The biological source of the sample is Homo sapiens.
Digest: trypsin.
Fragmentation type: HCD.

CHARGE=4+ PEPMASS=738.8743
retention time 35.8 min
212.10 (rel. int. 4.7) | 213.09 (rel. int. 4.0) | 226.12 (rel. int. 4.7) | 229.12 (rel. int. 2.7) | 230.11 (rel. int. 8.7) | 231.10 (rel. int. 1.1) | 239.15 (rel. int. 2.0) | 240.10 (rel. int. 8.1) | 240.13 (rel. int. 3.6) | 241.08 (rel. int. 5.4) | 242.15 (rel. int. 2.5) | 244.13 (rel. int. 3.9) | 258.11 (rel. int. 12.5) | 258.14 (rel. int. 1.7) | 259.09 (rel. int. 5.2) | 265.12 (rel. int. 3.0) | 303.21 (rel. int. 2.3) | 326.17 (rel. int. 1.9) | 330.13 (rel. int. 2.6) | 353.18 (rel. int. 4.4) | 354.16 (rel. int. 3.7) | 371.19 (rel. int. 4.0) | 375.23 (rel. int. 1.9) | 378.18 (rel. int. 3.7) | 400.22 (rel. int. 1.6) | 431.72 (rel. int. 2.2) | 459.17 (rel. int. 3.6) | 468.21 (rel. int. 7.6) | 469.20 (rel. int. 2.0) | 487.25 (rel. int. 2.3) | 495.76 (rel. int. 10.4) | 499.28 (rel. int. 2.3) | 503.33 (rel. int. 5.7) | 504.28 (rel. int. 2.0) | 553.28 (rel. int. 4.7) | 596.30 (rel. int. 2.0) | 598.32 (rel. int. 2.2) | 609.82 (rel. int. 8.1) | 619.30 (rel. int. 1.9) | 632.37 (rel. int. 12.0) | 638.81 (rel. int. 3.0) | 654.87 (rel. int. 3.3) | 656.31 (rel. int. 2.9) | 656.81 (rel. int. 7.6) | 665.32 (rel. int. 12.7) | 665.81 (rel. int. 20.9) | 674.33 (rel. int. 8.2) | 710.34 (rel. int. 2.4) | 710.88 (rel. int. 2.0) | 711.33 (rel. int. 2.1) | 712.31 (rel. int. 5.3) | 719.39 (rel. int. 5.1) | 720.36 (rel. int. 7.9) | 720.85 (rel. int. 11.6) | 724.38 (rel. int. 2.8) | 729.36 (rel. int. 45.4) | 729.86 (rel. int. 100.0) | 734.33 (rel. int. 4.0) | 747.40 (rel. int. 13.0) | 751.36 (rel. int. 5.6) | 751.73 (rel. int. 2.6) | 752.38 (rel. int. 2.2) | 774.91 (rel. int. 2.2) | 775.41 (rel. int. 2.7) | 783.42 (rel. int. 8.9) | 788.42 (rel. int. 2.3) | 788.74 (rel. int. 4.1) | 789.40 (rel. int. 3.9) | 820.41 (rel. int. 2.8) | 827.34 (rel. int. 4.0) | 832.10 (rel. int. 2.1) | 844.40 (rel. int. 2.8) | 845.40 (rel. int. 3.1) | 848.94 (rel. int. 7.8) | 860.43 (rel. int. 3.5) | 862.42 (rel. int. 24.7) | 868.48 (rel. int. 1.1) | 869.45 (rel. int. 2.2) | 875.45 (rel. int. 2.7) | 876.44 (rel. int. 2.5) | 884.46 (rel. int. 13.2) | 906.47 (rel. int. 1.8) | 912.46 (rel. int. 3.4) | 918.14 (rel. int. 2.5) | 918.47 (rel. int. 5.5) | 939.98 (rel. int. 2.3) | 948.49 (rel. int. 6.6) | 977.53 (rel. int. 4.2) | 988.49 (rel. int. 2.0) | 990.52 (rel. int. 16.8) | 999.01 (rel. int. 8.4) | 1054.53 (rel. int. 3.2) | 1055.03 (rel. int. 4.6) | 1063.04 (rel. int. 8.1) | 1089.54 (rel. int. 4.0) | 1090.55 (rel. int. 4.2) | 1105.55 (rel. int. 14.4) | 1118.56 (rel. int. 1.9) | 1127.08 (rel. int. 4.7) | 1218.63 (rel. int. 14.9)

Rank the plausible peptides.
AEEEIQKQTQAMQELHRVELEREK (almost certain, 99%)

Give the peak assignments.
y2-H2O+ = 258.14 | b3+ = 330.13 | b4+ = 459.17 | y9++ = 598.32 | y10++ = 654.87 | y11-NH3++ = 710.88 | y11++ = 719.39 | y18+++ = 751.73 | y12-NH3++ = 774.91 | y12-NH3++ 13C = 775.41 | y12++ = 783.42 | y20+++ = 832.10 | y13++ = 848.94 | y14-H2O++ = 875.45 | y14++ = 884.46 | y22+++ = 918.14 | y22+++ 13C = 918.47 | y15-NH3++ = 939.98 | y15++ = 948.49 | y16++ = 999.01 | y17-NH3++ = 1054.53 | y17-NH3++ 13C = 1055.03 | y17++ = 1063.04

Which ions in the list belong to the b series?
b3 and b4.

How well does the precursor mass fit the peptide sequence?
A theoretical m/z of 738.8765 puts the error at -3.0 ppm.

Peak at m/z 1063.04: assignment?
The peak at m/z 1063.04 belongs to y17++, i.e. the last 17 residues (QTQAMQELHRVELEREK), charge 2+.

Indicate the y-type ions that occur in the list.
y9, y10, y11, y12, y13, y14, y15, y16, y17, y18, y20 and y22.